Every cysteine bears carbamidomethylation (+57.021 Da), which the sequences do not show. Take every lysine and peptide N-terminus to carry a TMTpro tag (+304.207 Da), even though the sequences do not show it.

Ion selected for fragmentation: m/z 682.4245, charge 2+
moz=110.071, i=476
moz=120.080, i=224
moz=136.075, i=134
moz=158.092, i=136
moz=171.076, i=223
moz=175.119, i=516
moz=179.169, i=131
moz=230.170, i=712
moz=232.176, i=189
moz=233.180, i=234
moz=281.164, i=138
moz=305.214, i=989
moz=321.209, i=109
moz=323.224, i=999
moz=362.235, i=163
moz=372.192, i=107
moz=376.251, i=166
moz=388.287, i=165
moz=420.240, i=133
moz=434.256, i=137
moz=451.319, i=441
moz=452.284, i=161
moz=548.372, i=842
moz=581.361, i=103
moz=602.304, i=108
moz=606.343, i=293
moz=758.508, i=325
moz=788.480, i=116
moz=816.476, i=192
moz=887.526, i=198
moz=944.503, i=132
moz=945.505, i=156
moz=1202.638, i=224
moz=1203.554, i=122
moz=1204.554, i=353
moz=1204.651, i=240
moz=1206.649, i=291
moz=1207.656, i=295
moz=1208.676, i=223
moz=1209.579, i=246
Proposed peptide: ATEPLPK
Reliability: 85%
Theoretical neutral mass: 1362.8368 Da
Intensity explained: 30%
Cleavages seen: 4 of 6
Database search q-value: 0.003
Protein: Glycine amidinotransferase, mitochondrial (GATM, P50440)
Neutral mass: 1362.834 Da
Order not fixed by the main ion series: T2-E3, P4-L5
Ions assigned: 451.319: y1; 548.372: y2; 758.508: y4; 376.251: b1; 606.343: b3; 816.476: b5; 788.480: a5; 305.214: cleaved tag

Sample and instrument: The specimen is from Homo sapiens. Enzymatic digestion was performed using trypsin. Setup: Orbitrap Exploris 480, HCD.